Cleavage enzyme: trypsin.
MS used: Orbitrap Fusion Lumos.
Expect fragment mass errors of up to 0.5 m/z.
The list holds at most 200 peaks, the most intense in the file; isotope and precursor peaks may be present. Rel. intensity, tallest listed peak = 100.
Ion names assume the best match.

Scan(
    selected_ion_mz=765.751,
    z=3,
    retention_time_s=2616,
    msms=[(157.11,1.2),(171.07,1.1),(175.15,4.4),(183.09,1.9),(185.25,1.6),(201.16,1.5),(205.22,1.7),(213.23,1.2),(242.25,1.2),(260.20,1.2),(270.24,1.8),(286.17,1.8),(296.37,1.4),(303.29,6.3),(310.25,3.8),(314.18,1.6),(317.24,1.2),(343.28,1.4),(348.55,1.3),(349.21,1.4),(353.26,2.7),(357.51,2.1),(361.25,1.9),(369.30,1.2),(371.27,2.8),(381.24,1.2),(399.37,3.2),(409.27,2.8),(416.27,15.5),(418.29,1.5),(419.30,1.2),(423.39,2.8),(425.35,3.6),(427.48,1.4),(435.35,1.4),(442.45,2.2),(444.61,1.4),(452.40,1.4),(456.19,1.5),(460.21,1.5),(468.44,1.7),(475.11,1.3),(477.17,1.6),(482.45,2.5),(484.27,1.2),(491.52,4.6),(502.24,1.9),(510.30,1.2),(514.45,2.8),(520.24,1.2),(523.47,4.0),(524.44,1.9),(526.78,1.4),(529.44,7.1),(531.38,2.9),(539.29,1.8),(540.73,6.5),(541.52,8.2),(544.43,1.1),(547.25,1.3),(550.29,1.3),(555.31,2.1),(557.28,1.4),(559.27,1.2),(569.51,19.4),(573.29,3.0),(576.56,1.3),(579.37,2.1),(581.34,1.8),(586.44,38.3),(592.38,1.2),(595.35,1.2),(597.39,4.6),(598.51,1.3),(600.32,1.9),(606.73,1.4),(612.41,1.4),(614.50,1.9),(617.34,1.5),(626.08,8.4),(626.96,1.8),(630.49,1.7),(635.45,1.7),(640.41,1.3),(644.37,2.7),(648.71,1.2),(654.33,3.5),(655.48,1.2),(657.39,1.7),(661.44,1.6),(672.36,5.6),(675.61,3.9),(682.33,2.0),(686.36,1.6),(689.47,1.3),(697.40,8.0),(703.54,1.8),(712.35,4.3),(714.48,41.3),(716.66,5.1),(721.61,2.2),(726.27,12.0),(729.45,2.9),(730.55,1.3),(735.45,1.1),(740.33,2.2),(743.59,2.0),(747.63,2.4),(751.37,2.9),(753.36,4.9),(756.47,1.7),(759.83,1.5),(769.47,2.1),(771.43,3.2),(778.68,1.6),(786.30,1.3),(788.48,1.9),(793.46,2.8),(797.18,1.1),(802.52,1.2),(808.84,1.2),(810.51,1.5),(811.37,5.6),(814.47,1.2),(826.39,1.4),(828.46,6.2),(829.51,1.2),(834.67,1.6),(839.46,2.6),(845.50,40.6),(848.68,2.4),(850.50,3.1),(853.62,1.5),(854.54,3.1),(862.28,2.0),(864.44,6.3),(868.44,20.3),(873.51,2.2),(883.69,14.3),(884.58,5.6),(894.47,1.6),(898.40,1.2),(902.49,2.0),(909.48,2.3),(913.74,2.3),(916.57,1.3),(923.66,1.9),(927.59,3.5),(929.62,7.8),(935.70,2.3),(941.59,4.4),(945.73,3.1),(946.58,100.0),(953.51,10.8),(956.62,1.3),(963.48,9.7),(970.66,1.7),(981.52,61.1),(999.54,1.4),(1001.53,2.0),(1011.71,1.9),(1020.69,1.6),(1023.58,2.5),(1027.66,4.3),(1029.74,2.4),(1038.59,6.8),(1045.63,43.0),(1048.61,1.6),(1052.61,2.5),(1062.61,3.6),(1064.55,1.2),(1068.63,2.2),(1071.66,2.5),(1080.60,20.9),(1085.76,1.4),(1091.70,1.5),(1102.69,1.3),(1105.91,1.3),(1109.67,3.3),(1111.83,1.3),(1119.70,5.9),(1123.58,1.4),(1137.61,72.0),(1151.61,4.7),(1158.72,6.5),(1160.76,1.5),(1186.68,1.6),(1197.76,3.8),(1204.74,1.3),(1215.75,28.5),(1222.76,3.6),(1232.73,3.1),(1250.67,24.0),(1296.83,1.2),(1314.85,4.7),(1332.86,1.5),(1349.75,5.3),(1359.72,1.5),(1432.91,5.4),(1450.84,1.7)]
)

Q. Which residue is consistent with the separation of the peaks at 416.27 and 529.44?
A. It works out to 113.17, which fits leucine or isoleucine (L/I) (residue mass 113.08).

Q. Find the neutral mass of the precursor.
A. In daltons, 2294.231, from (m/z − 1.00728) × 3.

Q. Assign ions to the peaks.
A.
y1 +R	175.15
y2 +Q	303.29
y3 +L	416.27
y4 +I	529.44
y5 +G	586.44
y6 +Q	714.48
y7 +M	845.50
y8 +T	946.58
y9 +V	1045.63
y10 +L	1158.72
y11 +G	1215.75
y12 +V	1314.85
b3 +VPI	310.25
b4 +V	409.27
b8	811.37
b9 +G	868.44
b10 +L	981.52
b11 +V	1080.60
b12 +G	1137.61
b12(2+)	569.51
b13 +L	1250.67
b13(2+)	626.08
b14 +V	1349.75
b15(2+) +T	726.27
b18(2+) +MQG	883.69
y6-NH3	697.40
y7-NH3	828.46
y9-H2O	1027.66
y11-H2O	1197.76
b8-H2O	793.46
b9-H2O	850.50
b10-H2O	963.48
b11-H2O	1062.61
b13-H2O	1232.73
a10	953.51
y7-NH3 isotope	829.51

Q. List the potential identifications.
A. VPIVDGDDGLVGLVTMQGILQR 0.99

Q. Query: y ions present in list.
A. y1, y2, y3, y4, y5, y6, y7, y8, y9, y10, y11 and y12.

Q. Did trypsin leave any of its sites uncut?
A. Missed cleavages: none.